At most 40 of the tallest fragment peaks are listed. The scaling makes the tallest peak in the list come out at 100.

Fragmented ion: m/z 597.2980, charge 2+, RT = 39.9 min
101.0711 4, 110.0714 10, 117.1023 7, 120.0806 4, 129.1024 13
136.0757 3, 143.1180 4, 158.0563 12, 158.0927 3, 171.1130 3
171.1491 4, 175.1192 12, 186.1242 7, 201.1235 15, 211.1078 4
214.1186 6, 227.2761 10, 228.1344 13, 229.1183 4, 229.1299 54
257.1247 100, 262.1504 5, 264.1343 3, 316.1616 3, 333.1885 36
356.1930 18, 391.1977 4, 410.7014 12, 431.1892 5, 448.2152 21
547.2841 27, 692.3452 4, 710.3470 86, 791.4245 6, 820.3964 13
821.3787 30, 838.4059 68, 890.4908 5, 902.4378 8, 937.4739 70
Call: [Carbamyl]-GGVVQYVDASR (probable, 90%)
Chemical formula: C50H80N16O18; Theoretical neutral mass: 1192.5837 Da; Precursor error: -1.8 ppm; Explained intensity: 84%; Bonds covered: 9 of 10; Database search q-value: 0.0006
Peak assignments:
mz,ion
101.0711,imm(Q)
136.0757,imm(Y)
158.0563,b2
158.0927,y1-NH3
175.1192,y1
228.1344,int. VQ
229.1299,a3
257.1247,b3
262.1504,y2
316.1616,y3-NH3
333.1885,y3
356.1930,b4
391.1977,int. VQY
410.7014,y7-H2O++
431.1892,y4-NH3
448.2152,y4
547.2841,y5
710.3470,y6
820.3964,y7-H2O
821.3787,y7-NH3
838.4059,y7
937.4739,y8

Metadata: Protease: trypsin. Ion dissociation was performed by HCD.